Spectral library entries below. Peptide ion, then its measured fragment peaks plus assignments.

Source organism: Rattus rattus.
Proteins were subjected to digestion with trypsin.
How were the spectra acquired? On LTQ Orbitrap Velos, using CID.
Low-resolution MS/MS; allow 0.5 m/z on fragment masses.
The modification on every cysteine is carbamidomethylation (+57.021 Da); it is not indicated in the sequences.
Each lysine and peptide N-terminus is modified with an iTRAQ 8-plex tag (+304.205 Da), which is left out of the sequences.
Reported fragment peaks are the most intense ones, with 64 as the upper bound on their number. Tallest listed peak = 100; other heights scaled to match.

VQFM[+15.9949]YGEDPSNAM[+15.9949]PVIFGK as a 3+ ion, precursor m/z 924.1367
404.33 7 b1
451.33 5 y1
482.95 15 y6++
508.32 17 y2
517.23 7
532.31 5 b2
556.36 6 y7++
632.26 5
655.46 48 y3
656.44 11 y3 M+1
696.45 5
741.23 19 y11++
742.08 5
768.56 26 y4
769.56 9 y4 M+1
798.69 6 y12++
821.70 7
826.54 11 b4
830.66 90 b12++
831.49 11
863.59 4
867.55 5 y5
881.80 4
892.17 4
895.29 14
896.15 10
897.38 6
963.80 10
964.68 100 y6
965.65 39 y6 M+1
966.66 7
973.53 4
982.14 4
989.59 9 b5
990.62 4 b5 M+1
993.58 7
1002.25 10 b15++
1050.12 5
1058.73 16 b16++
1059.59 7
1111.65 17 y7
1112.66 9 y7 M+1
1123.84 4
1131.92 6
1132.74 9
1160.75 4 b18++
1175.58 15 b7
1176.59 9 b7 M+1
1182.73 6 y8
1233.90 8
1275.72 6
1276.83 8
1290.56 38 b8
1291.55 20 b8 M+1
1292.61 9
1445.80 4
1474.67 4 b10
1588.64 5 b11
1589.66 5 b11 M+1
1659.60 8
1660.69 6
1806.76 17 b13
1807.71 13 b13 M+1
1808.74 6
Confidence in the match: 0.99